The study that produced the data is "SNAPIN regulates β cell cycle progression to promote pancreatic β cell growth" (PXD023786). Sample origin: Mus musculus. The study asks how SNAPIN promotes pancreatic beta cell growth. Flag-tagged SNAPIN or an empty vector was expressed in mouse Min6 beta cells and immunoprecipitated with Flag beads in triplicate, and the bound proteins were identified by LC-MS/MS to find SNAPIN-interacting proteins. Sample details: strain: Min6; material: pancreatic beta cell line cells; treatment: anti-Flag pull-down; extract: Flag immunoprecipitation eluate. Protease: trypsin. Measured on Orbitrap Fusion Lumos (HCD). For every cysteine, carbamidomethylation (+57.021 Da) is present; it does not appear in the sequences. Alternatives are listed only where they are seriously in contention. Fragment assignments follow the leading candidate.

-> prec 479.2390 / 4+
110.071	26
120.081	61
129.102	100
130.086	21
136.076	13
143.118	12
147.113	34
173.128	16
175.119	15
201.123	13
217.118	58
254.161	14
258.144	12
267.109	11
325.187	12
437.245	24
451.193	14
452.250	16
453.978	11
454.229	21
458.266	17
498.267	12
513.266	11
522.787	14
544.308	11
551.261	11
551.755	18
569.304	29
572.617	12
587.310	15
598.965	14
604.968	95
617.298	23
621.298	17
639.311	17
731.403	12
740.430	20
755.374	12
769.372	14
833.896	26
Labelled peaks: 147.113 [y1], 458.266 [y8 2+], 522.787 [y9 2+], 587.310 [y10 2+], 572.617 [y14 3+], 604.968 [y15 3+], 453.978 [y15 4+], 129.102 [y1-H2O], 130.086 [y1-NH3], 258.144 [y2-H2O], 454.229 [y15 4+ 13C]
Top candidate: TPRPECEESRPLSVEK
Match confidence: 0.90
Not ruled out: none close
Molecular formula: C79H132N24O29S; Calculated monoisotopic mass: 1912.9313 Da; Error: -2.3 ppm; Matched intensity: 39%; Bonds covered: 6 of 15; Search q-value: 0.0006; Protein: 3'-5' exoribonuclease 1 (Eri1, Q7TMF2); Position in protein: 18-33; Precursor neutral mass: 1912.927 Da; Stretches of unproven order: R3-C6, S9-E15